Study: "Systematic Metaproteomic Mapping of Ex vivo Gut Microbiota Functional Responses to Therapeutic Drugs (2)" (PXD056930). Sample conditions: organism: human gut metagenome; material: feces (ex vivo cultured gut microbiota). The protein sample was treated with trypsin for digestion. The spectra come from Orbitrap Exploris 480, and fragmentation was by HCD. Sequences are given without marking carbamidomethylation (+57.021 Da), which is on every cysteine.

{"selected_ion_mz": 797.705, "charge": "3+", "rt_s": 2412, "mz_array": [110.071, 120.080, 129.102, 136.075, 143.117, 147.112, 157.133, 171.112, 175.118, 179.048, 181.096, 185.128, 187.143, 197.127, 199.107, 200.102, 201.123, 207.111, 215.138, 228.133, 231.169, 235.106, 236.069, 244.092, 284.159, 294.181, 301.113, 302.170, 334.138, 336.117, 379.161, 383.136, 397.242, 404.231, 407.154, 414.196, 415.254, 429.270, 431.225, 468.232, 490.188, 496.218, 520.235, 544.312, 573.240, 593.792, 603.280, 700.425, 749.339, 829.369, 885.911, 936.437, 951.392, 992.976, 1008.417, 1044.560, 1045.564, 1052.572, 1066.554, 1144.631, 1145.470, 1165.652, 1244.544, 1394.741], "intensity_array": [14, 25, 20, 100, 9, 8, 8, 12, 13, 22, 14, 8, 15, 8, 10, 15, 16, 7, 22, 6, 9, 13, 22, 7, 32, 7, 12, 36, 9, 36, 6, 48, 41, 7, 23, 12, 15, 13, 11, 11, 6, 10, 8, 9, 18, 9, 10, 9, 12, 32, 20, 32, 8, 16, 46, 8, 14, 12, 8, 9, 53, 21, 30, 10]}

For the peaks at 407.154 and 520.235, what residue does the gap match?
Gap 113.081: leucine or isoleucine (L/I), residue mass 113.084.

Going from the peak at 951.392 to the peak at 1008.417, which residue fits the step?
The separation is 57.025, consistent with glycine (G) at residue mass 57.021.

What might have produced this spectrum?
GDYALTIGENIVHGSDSEESAAR
ID confidence: 99%
Other candidates: none

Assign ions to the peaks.
immonium H at 110.071, immonium Y at 136.075, IG-CO internal at 143.117, AL-CO internal at 157.133, IG internal at 171.112, y1 at 175.118, AL internal at 185.128, LT-CO internal at 187.143, LT-H2O internal at 197.127, YA-CO internal at 207.111, LT internal at 215.138, NI internal at 228.133, YA internal at 235.106, EN internal at 244.092, GEN internal at 301.113, b3 at 336.117, a4 at 379.161, b4 at 407.154, IGEN internal at 414.196, b5 at 520.235, y11++ at 573.240, y7 at 749.339, y16++ at 829.369, y17++ at 885.911, y18++ at 936.437, y9 at 951.392, y19++ at 992.976, y10 at 1008.417, y11 at 1145.470, y12 at 1244.544

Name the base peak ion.
The signal at m/z 136.075 corresponds to immonium Y, namely the immonium ion of tyrosine.

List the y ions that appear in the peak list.
y1, y7, y9, y10, y11, y12, y16, y17, y18 and y19.

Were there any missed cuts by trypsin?
It has none.